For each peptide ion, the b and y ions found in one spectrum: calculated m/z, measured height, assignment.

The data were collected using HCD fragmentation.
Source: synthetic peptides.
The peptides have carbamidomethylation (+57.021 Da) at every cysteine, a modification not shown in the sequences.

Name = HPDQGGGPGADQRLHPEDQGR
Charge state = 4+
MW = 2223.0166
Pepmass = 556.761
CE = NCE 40
# mass/charge Height Annotation
175.119 136 y1
232.140 68 y2
235.119 645 b2
239.606 90 b4++
268.117 100 b5++
296.627 61 b6++
350.146 38 b3
351.164 999 y6++
360.199 927 y3
402.175 26 b9++
412.546 260 y10+++
419.694 48 y7++
475.226 490 y4
476.236 86 y8++
478.204 56 b4
525.926 192 y14+++
535.226 47 b5
544.933 84 y15+++
554.286 25 y9++
582.947 46 y17+++
592.247 70 b6
604.269 556 y5
618.316 830 y10++
637.287 63 b13++
649.269 350 b7
675.829 183 y11++
693.829 109 b14++
696.326 39 y20+++
701.321 753 y6
711.348 157 y12++
739.858 718 y13++
762.359 87 b15++
788.385 287 y14++
803.343 30 b9
816.896 109 y15++
838.380 86 y7
845.406 120 y16++
873.917 259 y17++
937.946 35 y18++
951.464 73 y8
989.407 26 b11
995.460 72 y19++
1386.651 26 b14

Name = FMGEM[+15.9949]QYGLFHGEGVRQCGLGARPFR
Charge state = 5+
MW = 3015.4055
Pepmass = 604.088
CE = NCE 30
# mass/charge Height Annotation
175.119 63 y1
279.116 107 b2
336.138 27 b3
491.933 70 y13+++
553.955 249 y15+++
599.641 476 y16+++
648.664 341 y17+++
659.352 28 y11++
686.359 211 y18+++
705.366 999 y19+++
737.396 35 y13++
759.720 808 y20+++
802.406 331 y21+++
830.428 85 y15++
851.418 62 y22+++

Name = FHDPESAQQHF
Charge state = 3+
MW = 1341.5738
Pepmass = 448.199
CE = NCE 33
# mass/charge Height Annotation
166.086 887 y1
285.135 679 b2
303.145 514 y2
400.162 999 b3
431.204 96 y3
497.214 162 b4
559.262 125 y4
626.257 183 b5
630.299 167 y5
713.289 111 b6
717.331 180 y6

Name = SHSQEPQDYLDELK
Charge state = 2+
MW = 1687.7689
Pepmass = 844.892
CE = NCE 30
# mass/charge Height Annotation
147.113 113 y1
225.098 999 b2
260.197 119 y2
312.130 198 b3
389.239 59 y3
440.189 109 b4
455.188 22 b8++
504.266 87 y4
536.720 14 b9++
560.780 10 y9++
569.231 353 b5
650.776 25 b11++
715.297 14 b12++
780.414 158 y6
794.343 27 b7
801.376 87 y13++
895.441 76 y7
909.370 78 b8
1023.499 11 y8
1072.433 75 b9
1120.552 614 y9
1185.517 32 b10
1249.595 88 y10
1300.544 53 b11
1377.653 71 y11
1429.587 57 b12
1464.685 286 y12
1542.671 28 b13

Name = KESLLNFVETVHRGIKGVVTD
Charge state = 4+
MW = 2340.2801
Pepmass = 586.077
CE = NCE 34
# mass/charge Height Annotation
134.045 510 y1
235.092 267 y2
258.145 88 b2
334.161 35 y3
343.198 47 b6++
345.177 47 b3
394.231 110 y11+++
416.732 62 b7++
458.261 353 b4
466.266 42 b8++
490.251 31 y5
541.309 108 y10++
571.345 237 b5
581.311 49 b10++
590.844 111 y11++
618.346 70 y6
641.367 283 y12++
685.388 362 b6
705.889 999 y13++
755.423 397 y14++
828.957 137 y15++
832.456 250 b7
926.526 338 b16++

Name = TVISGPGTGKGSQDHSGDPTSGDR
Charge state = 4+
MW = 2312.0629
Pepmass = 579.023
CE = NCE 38
# mass/charge Height Annotation
175.119 170 y1
201.123 460 b2
268.127 12 y5++
290.146 7 y2
314.207 19 b3
316.654 34 y6++
347.167 23 y3
434.199 49 y4
514.723 86 y10++
515.229 38 y15+++
535.247 27 y5
561.264 6 b18+++
567.919 17 y17+++
572.237 18 y11++
586.926 18 y18+++
619.277 231 y19+++
632.300 999 y6
636.266 8 y12++
638.284 199 y20+++
667.295 215 y21+++
675.315 7 b22+++
679.782 17 y13++
704.990 51 y22+++
708.293 97 y14++
747.327 40 y7
772.340 42 y15++
800.851 105 y16++
804.348 147 y8
851.375 58 y17++
879.885 66 y18++
891.380 180 y9
928.412 38 y19++
956.923 29 y20++
1000.439 38 y21++
1028.439 50 y10
1143.466 19 y11
1271.525 6 y12
1358.557 8 y13
1415.578 18 y14

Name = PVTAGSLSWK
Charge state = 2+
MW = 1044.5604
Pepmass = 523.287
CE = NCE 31
# mass/charge Height Annotation
147.113 126 y1
197.128 486 b2
298.176 118 b3
333.192 97 y2
369.213 35 b4
420.224 108 y3
474.761 13 y9++
533.308 34 y4
620.340 35 y5
677.362 205 y6
713.383 20 b8
748.399 251 y7
849.446 999 y8
948.515 184 y9

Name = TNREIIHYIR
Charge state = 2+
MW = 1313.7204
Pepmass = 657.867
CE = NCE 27
# mass/charge Height Annotation
175.119 999 y1
288.203 74 y2
372.199 195 b3
432.738 196 b7++
451.266 142 y3
501.242 112 b4
514.270 417 b8++
550.322 167 y8++
570.812 296 b9++
588.325 158 y4
607.344 110 y9++
701.409 223 y5
727.410 87 b6
814.493 154 y6
864.469 216 b7
943.536 409 y7
1027.532 127 b8
1140.616 831 b9

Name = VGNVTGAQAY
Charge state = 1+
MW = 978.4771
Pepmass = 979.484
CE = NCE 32
# mass/charge Height Annotation
157.097 69 b2
182.081 157 y1
253.118 84 y2
271.140 999 b3
370.208 229 b4
381.177 116 y3
471.256 123 b5
509.235 26 y5
528.278 165 b6
599.315 207 b7
610.283 116 y6
709.352 55 y7
727.373 110 b8
798.410 69 b9